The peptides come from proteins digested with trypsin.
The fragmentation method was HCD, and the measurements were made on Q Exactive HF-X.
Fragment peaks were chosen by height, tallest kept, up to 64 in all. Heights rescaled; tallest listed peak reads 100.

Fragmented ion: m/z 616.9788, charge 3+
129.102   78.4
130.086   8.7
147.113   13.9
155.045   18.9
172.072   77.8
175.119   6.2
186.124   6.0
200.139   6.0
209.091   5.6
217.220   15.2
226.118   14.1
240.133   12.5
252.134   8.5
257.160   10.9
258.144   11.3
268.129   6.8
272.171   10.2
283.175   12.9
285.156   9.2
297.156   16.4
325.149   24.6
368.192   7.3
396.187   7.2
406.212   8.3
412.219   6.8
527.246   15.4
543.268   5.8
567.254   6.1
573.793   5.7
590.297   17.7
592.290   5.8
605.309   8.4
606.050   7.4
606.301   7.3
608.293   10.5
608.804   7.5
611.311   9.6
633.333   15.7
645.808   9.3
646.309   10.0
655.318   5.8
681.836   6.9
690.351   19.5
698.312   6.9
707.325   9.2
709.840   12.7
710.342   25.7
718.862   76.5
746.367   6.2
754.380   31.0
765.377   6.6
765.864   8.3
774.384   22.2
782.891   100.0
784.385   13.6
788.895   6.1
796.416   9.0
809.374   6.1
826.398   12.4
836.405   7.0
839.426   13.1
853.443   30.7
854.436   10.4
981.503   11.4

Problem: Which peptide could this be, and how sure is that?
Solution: GNLGAGNGNLQGPRHMQK
Confidence in the match: firm, 99%

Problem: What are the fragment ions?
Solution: y1 at 147.113, y3 at 406.212, y4 at 543.268, y6 at 796.416, y7 at 853.443, y8 at 981.503, y11^2 at 633.333, y12^2 at 690.351, y13^2 at 718.862, y14^2 at 754.380, y15^2 at 782.891, y16^2 at 839.426, b2 at 172.072, b3 at 285.156, y1-18 at 129.102, y1-17 at 130.086, y2-17 at 258.144, y12-17^2 at 681.836, y13-17^2 at 710.342, y15-17^2 at 774.384, b2-17 at 155.045, b3-17 at 268.129, b4-17 at 325.149, b5-17 at 396.187, b7-17 at 567.254, a3 at 257.160

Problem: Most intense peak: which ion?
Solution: m/z 782.891 is due to y15^2, that is, the last 15 residues (GAGNGNLQGPRHMQK), charge 2+.

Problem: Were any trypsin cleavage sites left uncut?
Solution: 1 skipped, after R14.

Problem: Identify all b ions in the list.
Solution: b2 and b3.